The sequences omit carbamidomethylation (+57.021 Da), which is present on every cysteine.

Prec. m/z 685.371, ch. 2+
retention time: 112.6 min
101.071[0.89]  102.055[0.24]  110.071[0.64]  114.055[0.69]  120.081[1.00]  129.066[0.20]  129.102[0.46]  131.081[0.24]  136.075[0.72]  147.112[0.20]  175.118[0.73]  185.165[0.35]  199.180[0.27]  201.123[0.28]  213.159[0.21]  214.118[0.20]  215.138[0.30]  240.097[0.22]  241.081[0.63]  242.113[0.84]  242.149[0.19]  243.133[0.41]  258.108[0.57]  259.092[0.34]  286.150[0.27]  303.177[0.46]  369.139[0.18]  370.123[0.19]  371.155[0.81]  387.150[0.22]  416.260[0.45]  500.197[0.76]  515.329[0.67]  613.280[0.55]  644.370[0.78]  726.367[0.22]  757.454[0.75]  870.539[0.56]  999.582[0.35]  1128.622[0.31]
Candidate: (+42.01)-AQEELLEVLQR (99%)
Modifications: acetylation on the N-terminus
Matched intensity: 77%
Taxon: Brugia malayi
Measured neutral mass: 1368.727 Da
Fragment ions: {"immonium Q": 101.071, "immonium E": 102.055, "b1": 114.055, "y1": 175.118, "int VL-CO": 185.165, "int VL": 213.159, "a2": 214.118, "int EL-CO": 215.138, "int QE-H2O": 240.097, "int EE-H2O": 241.081, "b2": 242.113, "int LQ": 242.149, "int EL": 243.133, "int QE": 258.108, "int EE": 259.092, "y2-NH3": 286.150, "y2": 303.177, "int QEE-H2O": 369.139, "b3": 371.155, "int QEE": 387.150, "y3": 416.260, "b4": 500.197, "y4": 515.329, "b5": 613.280, "y5": 644.370, "b6": 726.367, "y6": 757.454, "y7": 870.539, "y8": 999.582, "y9": 1128.622}

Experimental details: The sample analysed here came from Brugia malayi. Sample details: material: microfilariae; time: microfilariae; treatment: PNGase F deglycosylation in 18O water; extract: total tryptic peptides (no enrichment). Proteins were cut into peptides with trypsin. The spectra come from Q Exactive, and fragmentation was by HCD.